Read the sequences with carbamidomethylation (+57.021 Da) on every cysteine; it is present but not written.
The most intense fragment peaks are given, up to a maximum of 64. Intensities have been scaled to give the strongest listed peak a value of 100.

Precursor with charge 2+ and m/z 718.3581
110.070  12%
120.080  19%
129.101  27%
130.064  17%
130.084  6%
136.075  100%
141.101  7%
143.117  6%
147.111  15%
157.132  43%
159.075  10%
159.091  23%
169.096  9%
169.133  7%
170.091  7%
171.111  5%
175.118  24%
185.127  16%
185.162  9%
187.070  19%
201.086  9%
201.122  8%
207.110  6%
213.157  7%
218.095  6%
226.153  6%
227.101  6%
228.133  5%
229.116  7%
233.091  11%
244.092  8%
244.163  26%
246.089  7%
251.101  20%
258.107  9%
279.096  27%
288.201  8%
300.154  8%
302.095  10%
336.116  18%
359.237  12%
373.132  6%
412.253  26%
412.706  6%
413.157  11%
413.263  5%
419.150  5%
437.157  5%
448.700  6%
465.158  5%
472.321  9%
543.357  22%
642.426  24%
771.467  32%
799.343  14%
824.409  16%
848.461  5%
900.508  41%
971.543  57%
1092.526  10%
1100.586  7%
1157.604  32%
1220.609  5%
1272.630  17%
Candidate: YDGEAEEVALAIR
Confidence in the match: 99%
Formula: C62H98N16O23; Precursor error: +1.8 ppm; Matched intensity: 63%; Cleavages seen: 12 of 12; Observed mass: 1434.702 Da
Fragment ions:
imm Y	136.075
y9	971.543
internal AL-CO	157.132
y8	900.508
y11	1157.604
y7	771.467
b2	279.096
y1	175.118
y6	642.426
y5	543.357
a2	251.101
internal GE	187.070
b3	336.116
y12	1272.630
internal AL	185.127
y3	359.237
internal GE-CO	159.075
internal DGE	302.095
y4	472.321
internal EA	201.086
internal GEA	258.107
internal EVA	300.154
internal EV-CO	201.122
y2	288.201
y10	1100.586
internal EV	229.116
internal DGEA	373.132
internal VA-CO	143.117
b4	465.158
internal VA	171.111

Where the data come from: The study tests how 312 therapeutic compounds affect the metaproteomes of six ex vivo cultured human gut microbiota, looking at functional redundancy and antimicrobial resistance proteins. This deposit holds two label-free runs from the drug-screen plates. The sample: organism: human gut metagenome; material: feces (ex vivo cultured gut microbiota). Proteolytic enzyme: trypsin. Which instrument and fragmentation? Orbitrap Exploris 480 and HCD.